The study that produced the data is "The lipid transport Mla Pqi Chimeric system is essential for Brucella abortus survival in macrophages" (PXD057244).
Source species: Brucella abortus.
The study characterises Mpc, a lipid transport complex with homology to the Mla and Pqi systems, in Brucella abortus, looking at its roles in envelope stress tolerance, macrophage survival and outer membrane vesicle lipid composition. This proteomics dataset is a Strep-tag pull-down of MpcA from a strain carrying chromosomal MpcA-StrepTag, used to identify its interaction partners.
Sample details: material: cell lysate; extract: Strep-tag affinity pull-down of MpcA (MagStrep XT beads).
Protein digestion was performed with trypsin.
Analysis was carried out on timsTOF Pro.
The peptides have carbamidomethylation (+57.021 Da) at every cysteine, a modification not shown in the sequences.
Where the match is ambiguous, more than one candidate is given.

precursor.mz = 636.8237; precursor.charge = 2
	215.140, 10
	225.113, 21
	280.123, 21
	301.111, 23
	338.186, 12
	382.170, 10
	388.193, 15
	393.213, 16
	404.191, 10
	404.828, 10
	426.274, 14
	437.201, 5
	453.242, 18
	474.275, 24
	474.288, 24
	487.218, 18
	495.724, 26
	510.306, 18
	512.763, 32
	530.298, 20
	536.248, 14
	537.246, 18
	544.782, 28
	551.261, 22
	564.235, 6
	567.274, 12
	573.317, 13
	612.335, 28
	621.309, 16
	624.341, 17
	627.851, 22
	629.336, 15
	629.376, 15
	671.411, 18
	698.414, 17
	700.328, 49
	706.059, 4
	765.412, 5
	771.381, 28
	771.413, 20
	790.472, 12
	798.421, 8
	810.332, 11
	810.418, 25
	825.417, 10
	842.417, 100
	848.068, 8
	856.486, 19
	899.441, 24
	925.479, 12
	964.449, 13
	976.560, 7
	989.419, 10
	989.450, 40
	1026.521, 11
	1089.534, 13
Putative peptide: ALVM(+15.99)AAFTNYR
Match confidence: high
Modified residues: oxidation on M4; Molecular formula: C57H89N15O16S; Calculated monoisotopic mass: 1271.6332 Da; Intensity explained: 25%; Protein's organism: Brucella abortus; Residues whose order the peaks leave open: A1-V3, F7-N9, Y10-R11
Fragment assignments:
- y2 +YR, 338.186
- y5 +FTN, 700.328
- y6 +A, 771.381
- y7 +A, 842.417
- y8 +M(+15.99), 989.450
- b6, 573.317
- y4-17, 536.248